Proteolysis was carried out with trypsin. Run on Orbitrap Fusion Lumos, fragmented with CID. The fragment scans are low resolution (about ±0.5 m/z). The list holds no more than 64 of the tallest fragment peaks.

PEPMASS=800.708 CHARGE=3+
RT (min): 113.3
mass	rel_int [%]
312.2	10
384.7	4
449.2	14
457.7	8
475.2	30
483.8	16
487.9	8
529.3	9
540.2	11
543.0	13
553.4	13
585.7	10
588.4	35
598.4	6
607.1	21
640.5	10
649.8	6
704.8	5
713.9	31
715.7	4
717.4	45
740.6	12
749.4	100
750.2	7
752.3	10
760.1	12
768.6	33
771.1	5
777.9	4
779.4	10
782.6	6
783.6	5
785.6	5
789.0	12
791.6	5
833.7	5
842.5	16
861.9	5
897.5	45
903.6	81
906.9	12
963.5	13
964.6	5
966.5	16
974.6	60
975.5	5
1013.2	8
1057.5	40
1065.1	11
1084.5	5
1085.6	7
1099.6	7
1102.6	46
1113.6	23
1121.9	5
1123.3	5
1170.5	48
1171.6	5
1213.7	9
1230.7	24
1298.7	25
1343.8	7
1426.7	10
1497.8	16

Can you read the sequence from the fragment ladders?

Converting the precursor at m/z 800.708 (3+) to neutral mass gives 2399.102 Da.

Start at 19.018 (water plus a proton) and follow the y series from the C-terminus:
y2 312.2: +293.2 = a gap that fits H + R (order open)
y3 475.2: +163.0 = Y
y4 588.4: +113.2 = L/I
y5 717.4: +129.0 = E
y6 903.6: +186.2 = W
y7 974.6: +71.0 = A
y8 1102.6: +128.0 = Q
y9 1230.7: +128.1 = Q
y10 1343.8: +113.1 = L/I
Delta (MH+ - last y): 1056.3 = a gap, left open

b series, read from the N-terminus, beginning at a proton (1.007):
b2 553.4: +552.4 = a gap that fits C(+57.02) + Y, or H + W, after taking off the terminal +229.16 (order open)
b3 640.5: +87.1 = S
b4 768.6: +128.1 = Q
b5 897.5: +128.9 = E
b6 1057.5: +160.0 = C(+57.02)
b7 1170.5: +113.0 = L/I
b8 1298.7: +128.2 = Q
b9 1426.7: +128.0 = Q
b10 1497.8: +71.1 = A

What the steps support is <552.4>SQEC[+57.0215]LQQAWELY<293.2>; they leave the rest open. L is written for L/I.

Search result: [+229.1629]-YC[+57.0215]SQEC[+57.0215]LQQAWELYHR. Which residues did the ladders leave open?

552.4 = [+229.1629]-YC[+57.0215] (calculated 552.257)
293.2 = HR (calculated 293.160)
Whole peptide: calculated 2399.099 Da, measured 2399.102.

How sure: confident
Peak assignments: 312.2 y2, 475.2 y3, 487.9 y7^2, 529.3 b6^2, 543.0 y8-H2O^2, 553.4 b2, 588.4 y4, 607.1 y9-H2O^2, 640.5 b3, 649.8 b8^2, 704.8 b9-H2O^2, 713.9 b9^2, 717.4 y5, 740.6 b10-H2O^2, 749.4 b10^2, 752.3 y11^2, 768.6 b4, 842.5 b11^2, 897.5 b5, 903.6 y6, 906.9 b12^2, 963.5 b13^2, 974.6 y7, 975.5 y7 13C, 1057.5 b6, 1085.6 y8-NH3, 1102.6 y8, 1113.6 b15^2, 1170.5 b7, 1171.6 b7 13C, 1213.7 y9-NH3, 1230.7 y9, 1298.7 b8, 1343.8 y10, 1426.7 b9, 1497.8 b10